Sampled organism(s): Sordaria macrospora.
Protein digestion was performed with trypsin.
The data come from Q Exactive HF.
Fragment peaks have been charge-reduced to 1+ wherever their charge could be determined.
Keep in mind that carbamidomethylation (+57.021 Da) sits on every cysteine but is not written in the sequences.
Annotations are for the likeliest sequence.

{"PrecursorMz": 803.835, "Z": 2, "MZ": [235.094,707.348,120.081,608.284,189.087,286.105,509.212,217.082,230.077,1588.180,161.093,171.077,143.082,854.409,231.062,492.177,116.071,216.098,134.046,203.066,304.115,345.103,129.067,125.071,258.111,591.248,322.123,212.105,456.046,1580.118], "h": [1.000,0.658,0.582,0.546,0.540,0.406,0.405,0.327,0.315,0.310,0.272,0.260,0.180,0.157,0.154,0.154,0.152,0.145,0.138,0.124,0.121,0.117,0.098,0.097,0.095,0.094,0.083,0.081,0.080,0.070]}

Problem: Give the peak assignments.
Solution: 134.046: y1; 235.094: y2; 322.123: y3; 509.212: b4; 608.284: b5; 707.348: b6; 854.409: b7; 217.082: y2-H2O; 304.115: y3-H2O; 492.177: b4-NH3; 591.248: b5-NH3; 216.098: a2; 161.093: internal ST-CO; 171.077: internal ST-H2O; 189.087: internal ST; 203.066: internal DS; 230.077: internal ND; 231.062: internal DD; 258.111: internal EQ; 345.103: internal NDD; 120.081: imm. F

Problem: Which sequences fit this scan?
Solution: NEQHVVFNDDSSTD
Assignment confidence: 0.99
Other possibilities: none in contention

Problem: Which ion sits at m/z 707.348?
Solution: m/z 707.348: b6, the first 6 residues (NEQHVV), charge 1+.

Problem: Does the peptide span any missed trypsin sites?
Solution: It has none.

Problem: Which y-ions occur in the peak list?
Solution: y1, y2 and y3.

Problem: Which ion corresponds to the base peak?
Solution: It is y2 at m/z 235.094: the last 2 residues (TD), charge 1+.